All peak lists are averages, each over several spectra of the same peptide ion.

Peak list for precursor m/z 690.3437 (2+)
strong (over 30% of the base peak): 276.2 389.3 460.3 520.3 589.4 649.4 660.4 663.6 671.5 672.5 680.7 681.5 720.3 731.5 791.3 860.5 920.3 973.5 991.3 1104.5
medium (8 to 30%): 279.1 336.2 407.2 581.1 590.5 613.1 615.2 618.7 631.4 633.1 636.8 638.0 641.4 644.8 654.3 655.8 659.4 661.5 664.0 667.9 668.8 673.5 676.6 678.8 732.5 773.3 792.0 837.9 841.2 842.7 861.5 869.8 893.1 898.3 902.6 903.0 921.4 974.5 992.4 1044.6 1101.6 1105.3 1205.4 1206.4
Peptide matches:
#1 DYGALEAAEAITR, 0.99
Mods: none | Backbone bonds with an ion: 11 of 12 | Organism: Schizosaccharomyces pombe | Stretches of unproven order: T12-R13
Peaks accounted for: 860.5 y8, 681.5 precursor-H2O++, 1104.5 b11, 973.5 y9, 731.5 y7, 660.4 y6, 589.4 y5, 460.3 y4, 520.3 b5, 920.3 b9, 791.3 b8, 649.4 b6, 720.3 b7, 276.2 y2, 389.3 y3, 1101.6 y11, 407.2 b4, 661.5 y6 iso1, 1105.3 b11 iso1, 861.5 y8 iso1, 336.2 b3, 974.5 y9 iso1, 590.5 y5 iso1, 633.1 y12++, 773.3 b8-H2O, 631.4 b6-H2O, 732.5 y7 iso1, 921.4 b9 iso1, 279.1 b2, 1044.6 y10

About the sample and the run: The sample derives from Schizosaccharomyces pombe. Fragmentation by CID. Fragment masses are of low resolution, good to about 0.5 m/z.